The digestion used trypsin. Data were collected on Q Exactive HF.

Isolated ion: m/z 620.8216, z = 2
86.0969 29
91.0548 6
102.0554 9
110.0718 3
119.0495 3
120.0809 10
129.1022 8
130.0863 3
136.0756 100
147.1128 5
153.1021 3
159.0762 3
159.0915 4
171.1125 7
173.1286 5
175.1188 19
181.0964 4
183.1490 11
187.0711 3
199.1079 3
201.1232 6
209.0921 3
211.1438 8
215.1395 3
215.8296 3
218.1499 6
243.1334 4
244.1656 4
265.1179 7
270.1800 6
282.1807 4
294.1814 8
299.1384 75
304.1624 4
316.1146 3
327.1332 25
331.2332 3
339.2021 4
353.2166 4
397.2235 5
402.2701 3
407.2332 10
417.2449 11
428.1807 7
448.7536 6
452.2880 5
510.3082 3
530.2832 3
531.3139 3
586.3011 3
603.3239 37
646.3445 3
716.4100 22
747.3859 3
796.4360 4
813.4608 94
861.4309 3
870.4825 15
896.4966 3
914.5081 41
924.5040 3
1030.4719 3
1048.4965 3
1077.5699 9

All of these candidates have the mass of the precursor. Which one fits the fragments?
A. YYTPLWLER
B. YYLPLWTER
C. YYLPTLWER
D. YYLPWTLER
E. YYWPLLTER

A: YYTPLWLER.

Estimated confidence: firm, 99%
What each peak is:
86.0969	L/I immonium
102.0554	E immonium
136.0756	Y immonium
159.0915	W immonium
175.1188	y1+
181.0964	internal-TP-H2O
183.1490	internal-PL-CO
199.1079	internal-TP
211.1438	internal-PL
215.1395	internal-LE-CO
243.1334	internal-LE
265.1179	internal-YT
299.1384	a2+
304.1624	y2+
327.1332	b2+
397.2235	internal-PLW
407.2332	y6++
417.2449	y3+
428.1807	b3+
448.7536	y7-H2O++
510.3082	internal-PLWL
530.2832	y8-H2O++
586.3011	y4-NH3+
603.3239	y4+
716.4100	y5+
796.4360	y6-NH3+
813.4608	y6+
896.4966	y7-H2O+
914.5081	y7+
1077.5699	y8+
Probably mixed in: IGVVTVLEGENTDEALAK/3 at m/z 620.00, with y1+ 147.1128, b2+ 171.1125, y2+ 218.1499, b3+ 270.1800, y3+ 331.2332, y4+ 402.2701, y5+ 531.3139, y7+ 747.3859, y8+ 861.4309